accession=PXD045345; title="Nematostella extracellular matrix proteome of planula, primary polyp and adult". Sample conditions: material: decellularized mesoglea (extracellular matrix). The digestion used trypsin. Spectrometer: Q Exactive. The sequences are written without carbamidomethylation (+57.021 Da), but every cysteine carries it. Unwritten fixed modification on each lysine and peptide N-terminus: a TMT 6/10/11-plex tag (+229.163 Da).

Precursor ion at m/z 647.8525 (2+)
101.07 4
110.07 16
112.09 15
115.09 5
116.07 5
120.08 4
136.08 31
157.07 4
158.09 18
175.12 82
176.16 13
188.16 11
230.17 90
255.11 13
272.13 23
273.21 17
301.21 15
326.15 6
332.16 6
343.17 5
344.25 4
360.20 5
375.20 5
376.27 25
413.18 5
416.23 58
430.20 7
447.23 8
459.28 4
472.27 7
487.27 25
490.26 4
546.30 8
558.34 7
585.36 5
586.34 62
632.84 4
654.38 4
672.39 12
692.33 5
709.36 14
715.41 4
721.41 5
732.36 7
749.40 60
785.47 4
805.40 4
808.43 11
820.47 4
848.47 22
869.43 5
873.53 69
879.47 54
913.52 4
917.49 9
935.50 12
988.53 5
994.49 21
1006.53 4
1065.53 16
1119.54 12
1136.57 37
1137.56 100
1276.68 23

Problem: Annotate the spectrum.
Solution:
175.12 → y1 +R
360.20 → y3 +AN
447.23 → y4 +S
546.30 → y5 +V
709.36 → y6 +Y
808.43 → y7 +V
879.47 → y8 +A
994.49 → y9 +D
301.21 → b1 +A
416.23 → b2 +D
487.27 → b3 +A
586.34 → b4 +V
749.40 → b5 +Y
848.47 → b6 +V
935.50 → b7 +S
1006.53 → b8 +A
158.09 → y1-NH3
272.13 → y2-NH3
343.17 → y3-NH3
430.20 → y4-NH3
917.49 → b7-H2O
988.53 → b8-H2O
273.21 → a1
459.28 → a3
558.34 → a4
721.41 → a5
820.47 → a6
112.09 → Imm-R-NH3
136.08 → Imm-Y
230.17 → cleaved tag

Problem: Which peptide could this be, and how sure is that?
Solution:
#1 ADAVYVSANR | 0.99

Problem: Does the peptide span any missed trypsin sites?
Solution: None were missed.

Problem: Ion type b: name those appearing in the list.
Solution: b1, b2, b3, b4, b5, b6, b7 and b8.